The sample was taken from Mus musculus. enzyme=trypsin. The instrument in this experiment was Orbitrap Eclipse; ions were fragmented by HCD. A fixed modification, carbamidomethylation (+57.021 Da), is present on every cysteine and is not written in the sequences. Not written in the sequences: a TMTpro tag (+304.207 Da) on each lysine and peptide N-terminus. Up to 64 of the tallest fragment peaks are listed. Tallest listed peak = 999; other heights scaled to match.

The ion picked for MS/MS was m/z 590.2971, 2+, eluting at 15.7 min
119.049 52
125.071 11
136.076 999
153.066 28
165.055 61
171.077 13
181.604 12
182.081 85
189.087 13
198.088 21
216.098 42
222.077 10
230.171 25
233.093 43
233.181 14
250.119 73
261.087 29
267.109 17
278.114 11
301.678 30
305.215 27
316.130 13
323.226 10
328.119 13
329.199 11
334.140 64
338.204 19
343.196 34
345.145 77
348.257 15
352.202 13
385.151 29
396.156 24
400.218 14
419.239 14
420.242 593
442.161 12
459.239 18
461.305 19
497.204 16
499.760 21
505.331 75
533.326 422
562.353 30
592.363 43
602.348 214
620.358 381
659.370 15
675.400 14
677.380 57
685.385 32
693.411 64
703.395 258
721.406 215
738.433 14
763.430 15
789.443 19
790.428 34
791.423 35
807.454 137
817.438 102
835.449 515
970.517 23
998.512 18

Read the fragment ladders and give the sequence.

Given a precursor m/z of 590.2971 and a charge of 2+, the neutral mass equals 1178.580 Da.

b-ion ladder, read starting at the N-terminus, from a single proton (1.007):
b1 420.242: +419.235 = D with the terminal +304.21
b2 533.326: +113.084 = L/I
b3 620.358: +87.032 = S
b4 721.406: +101.048 = T
b5 835.449: +114.043 = N
b6 998.512: +163.063 = Y
What is left from the last b ion to MH+ less water: 163.06 = Y

The matched sequence, DISTNYY, has a theoretical mass of 1178.578 Da. These steps cannot tell L from I.

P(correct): 99%
Fragment assignments:
- 136.076: immonium Y
- 171.077: int(ST-H2O)
- 182.081: y1
- 189.087: int(ST)
- 198.088: int(TN-H2O)
- 216.098: int(TN)
- 250.119: int(NY-CO)
- 278.114: int(NY)
- 305.215: intact tag
- 345.145: y2
- 420.242: b1
- 442.161: y3-NH3
- 505.331: a2
- 533.326: b2
- 592.363: a3
- 602.348: b3-H2O
- 620.358: b3
- 693.411: a4
- 703.395: b4-H2O
- 721.406: b4
- 807.454: a5
- 817.438: b5-H2O
- 835.449: b5
- 970.517: a6
- 998.512: b6